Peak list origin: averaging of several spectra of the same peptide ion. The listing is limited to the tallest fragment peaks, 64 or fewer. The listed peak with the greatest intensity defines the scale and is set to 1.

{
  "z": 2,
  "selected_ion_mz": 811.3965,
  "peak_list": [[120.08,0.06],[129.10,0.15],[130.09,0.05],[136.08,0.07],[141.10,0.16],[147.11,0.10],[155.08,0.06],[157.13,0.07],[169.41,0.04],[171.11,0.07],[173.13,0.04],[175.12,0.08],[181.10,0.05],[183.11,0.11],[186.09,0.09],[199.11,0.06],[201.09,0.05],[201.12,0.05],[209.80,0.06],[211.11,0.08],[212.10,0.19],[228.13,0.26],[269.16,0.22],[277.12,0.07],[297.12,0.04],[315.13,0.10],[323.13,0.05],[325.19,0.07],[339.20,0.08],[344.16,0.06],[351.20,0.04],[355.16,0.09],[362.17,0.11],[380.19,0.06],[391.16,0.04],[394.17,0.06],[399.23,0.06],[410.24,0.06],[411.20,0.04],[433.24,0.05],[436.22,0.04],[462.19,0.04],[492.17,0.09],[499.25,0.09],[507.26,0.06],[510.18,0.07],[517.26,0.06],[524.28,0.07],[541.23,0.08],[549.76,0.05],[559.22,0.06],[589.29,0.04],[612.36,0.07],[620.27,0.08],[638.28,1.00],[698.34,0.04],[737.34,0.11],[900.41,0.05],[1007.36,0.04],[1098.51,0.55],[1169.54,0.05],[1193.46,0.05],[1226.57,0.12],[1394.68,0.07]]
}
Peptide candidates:
1) INPAGAPTYVPGEY[Nitro]K (very strong)
Calculated mass: 1620.7784 Da; Matched intensity: 62%; Cleavages seen: 11 of 14; From protein: Trigger factor (tig, P0A850); Species: Escherichia coli; Order taken from the database: I1-N2, P7-T8, G12-E13
Peak identities: y1 at 147.11, y2 at 355.16, y4 at 541.23, y5 at 638.28, y6 at 737.34, y7 at 900.41, y9 at 1098.51, y9^2+ at 549.76, y10 at 1169.54, y11 at 1226.57, y13 at 1394.68, b2 at 228.13, b3 at 325.19, b6 at 524.28, y1-H2O at 129.10, y1-NH3 at 130.09, y5-H2O at 620.27, b2-NH3 at 211.11, b5-NH3 at 436.22, b6-NH3 at 507.26, int. PG at 155.08, int. PT-CO at 171.11, int. PT-H2O at 181.10, int. PT at 199.11, int. NP at 212.10, int. PTY-H2O at 344.16, int. PTY at 362.17, int. PGEY[Nitro] at 492.17, imm. Y at 136.08

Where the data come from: Species of origin: Escherichia coli. Peptides were fragmented with HCD.